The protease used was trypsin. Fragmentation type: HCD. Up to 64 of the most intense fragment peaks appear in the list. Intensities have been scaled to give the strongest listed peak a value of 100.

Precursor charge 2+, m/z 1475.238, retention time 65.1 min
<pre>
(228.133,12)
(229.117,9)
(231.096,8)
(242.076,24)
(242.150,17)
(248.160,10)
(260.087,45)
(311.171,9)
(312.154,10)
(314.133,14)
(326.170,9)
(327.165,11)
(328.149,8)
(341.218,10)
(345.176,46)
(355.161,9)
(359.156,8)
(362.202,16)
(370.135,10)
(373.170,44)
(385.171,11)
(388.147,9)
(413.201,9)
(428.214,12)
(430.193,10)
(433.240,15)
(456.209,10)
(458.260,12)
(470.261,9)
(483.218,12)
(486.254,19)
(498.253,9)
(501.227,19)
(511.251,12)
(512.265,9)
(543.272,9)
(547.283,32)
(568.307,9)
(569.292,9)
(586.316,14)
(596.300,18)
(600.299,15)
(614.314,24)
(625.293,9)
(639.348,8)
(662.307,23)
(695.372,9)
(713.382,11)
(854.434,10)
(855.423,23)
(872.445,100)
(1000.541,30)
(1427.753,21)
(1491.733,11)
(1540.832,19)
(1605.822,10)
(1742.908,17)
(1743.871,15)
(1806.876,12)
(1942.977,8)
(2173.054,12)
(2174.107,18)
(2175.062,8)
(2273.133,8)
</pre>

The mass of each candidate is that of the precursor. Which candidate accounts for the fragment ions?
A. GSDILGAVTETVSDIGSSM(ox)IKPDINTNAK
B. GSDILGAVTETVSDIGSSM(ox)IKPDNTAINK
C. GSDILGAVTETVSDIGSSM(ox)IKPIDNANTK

C. The b and y ions that match come to 13 for A, 11 for B and 16 for C.

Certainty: 0.99
Peak annotations: 872.445 [y8], 345.176 [y3-NH3], 260.087 [b3], 373.170 [b4], 547.283 [y5], 1000.541 [y9], 242.076 [b3-H2O], 614.314 [b7], 662.307 [y6], 855.423 [y8-NH3], 1427.753 [y14-CH4SO], 1540.832 [y15-CH4SO], 486.254 [b5], 596.300 [b7-H2O], 242.150 [int. LGA], 362.202 [y3], 433.240 [y4], 586.316 [a7], 228.133 [int. GAV], 458.260 [a5], 1806.876 [y17], 511.251 [int. PIDNA], 1491.733 [y14], 713.382 [b8], 248.160 [y2], 341.218 [int. LGAV], 854.434 [y8-H2O], 326.170 [int. PID], 625.293 [int. PIDNAN], 355.161 [b4-H2O], 695.372 [b8-H2O], 229.117 [int. DI], 543.272 [b6], 2175.062 [b22], 231.096 [int. TE]